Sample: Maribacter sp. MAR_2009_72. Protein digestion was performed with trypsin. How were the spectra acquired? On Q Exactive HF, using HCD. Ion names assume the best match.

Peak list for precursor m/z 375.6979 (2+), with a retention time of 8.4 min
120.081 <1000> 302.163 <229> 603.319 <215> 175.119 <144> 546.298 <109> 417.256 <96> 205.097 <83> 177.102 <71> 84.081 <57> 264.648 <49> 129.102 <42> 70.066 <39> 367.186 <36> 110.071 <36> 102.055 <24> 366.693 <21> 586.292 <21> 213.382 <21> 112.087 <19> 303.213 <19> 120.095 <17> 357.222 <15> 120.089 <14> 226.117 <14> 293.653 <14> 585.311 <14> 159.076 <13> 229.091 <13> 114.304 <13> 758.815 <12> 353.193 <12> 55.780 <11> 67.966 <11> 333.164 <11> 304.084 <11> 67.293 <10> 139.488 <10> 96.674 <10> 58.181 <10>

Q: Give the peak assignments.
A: 303.213 y2+ | 546.298 y5+ | 603.319 y6+ | 302.163 y6++ | 205.097 b2+ | 129.102 y1-H2O+ | 357.222 y3-NH3+ | 264.648 y5-H2O++ | 585.311 y6-H2O+ | 586.292 y6-NH3+ | 293.653 y6-NH3++ | 177.102 a2+ | 366.693 parent-H2O++ | 367.186 parent-NH3++ | 84.081 Imm-K-NH3 | 112.087 Imm-R-NH3 | 120.081 Imm-F

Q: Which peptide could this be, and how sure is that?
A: FGGDARK (confidence 85%)